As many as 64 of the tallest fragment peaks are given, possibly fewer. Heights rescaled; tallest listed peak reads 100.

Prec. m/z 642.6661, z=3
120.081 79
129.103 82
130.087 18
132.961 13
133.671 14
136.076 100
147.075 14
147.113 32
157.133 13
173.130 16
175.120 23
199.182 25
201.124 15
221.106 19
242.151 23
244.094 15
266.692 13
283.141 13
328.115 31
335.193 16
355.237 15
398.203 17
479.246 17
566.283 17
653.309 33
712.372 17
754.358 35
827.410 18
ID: LLQLAGVQDAYTSSSGSTK
Confidence: fairly confident
Chemical formula: C82H136N22O31 | Explained intensity: 58% | Cleavages seen: 7 of 18 | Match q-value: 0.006 | Precursor neutral mass: 1924.976 Da | Order taken from the database: L1-Q3, L4-Y11, S15-G16, S17-T18
Peak labels:
147.113  y(1)
335.193  y(3)
479.246  y(5)
566.283  y(6)
653.309  y(7)
754.358  y(8)
355.237  b(3)
129.103  y(1)-18
130.087  y(1)-17
199.182  a(2)
242.151  int LQ
244.094  int QD
136.076  imm Y

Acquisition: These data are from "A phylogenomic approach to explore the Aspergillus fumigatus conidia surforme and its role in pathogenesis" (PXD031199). Recorded for this sample: material: conidial surface peptides (trypsin shaving); medium: potato dextrose agar. For digestion, trypsin was used. Acquisition was done on Q Exactive HF.